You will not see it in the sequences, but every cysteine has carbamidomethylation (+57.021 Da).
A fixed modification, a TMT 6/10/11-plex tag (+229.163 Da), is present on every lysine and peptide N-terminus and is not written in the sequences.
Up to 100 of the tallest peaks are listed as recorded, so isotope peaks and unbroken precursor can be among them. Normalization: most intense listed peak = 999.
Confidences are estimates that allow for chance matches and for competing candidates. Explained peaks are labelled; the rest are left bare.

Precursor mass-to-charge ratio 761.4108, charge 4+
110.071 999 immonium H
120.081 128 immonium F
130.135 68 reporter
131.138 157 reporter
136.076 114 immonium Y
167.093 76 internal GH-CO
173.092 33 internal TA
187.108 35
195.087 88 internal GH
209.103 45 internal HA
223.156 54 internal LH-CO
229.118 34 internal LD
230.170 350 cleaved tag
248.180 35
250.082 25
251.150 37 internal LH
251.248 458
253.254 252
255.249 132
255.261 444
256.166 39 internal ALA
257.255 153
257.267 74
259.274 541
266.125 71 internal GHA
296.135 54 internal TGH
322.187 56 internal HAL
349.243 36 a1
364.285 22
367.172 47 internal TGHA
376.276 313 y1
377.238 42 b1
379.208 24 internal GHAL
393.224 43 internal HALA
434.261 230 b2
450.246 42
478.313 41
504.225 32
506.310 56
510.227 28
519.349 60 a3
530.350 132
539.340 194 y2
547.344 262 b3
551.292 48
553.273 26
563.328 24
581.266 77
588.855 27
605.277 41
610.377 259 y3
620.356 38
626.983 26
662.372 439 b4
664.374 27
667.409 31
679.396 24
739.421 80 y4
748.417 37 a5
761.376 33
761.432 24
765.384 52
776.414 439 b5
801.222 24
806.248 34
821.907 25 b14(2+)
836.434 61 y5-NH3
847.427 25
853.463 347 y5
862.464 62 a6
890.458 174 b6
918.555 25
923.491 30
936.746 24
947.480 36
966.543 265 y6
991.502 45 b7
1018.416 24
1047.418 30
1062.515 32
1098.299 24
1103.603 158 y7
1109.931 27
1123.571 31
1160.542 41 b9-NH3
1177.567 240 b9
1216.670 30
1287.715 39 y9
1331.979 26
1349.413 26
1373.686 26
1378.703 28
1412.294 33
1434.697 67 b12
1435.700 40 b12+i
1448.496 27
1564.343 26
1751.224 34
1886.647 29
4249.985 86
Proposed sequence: FGLDNNTADVTGHALALHLNEAYK
Reliability: 99%
PTMs: only the fixed ones; Elemental formula: C130[13C]8H214N34[15N]2O41; Monoisotopic mass: 3041.5976 Da; Mass error: +5.4 ppm; Bond coverage: 18 of 23; Source protein: Rab GDP dissociation inhibitor (MGAL_10B006587, A0A8B6BG90); Residues: 174-197; Stretches of unproven order: A8-D9, V10-G12, H13-A14, A16-L17

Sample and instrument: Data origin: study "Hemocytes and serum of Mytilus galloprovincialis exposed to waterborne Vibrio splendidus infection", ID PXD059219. This one is from Mytilus galloprovincialis. Recorded for this sample: run type: fraction series; material: hemocytes; tmt mix: 5 control and 5 Vibrio splendidus infected pools; fraction: high pH fraction 6. Digestion: trypsin. Instrument of acquisition: LTQ Orbitrap Elite.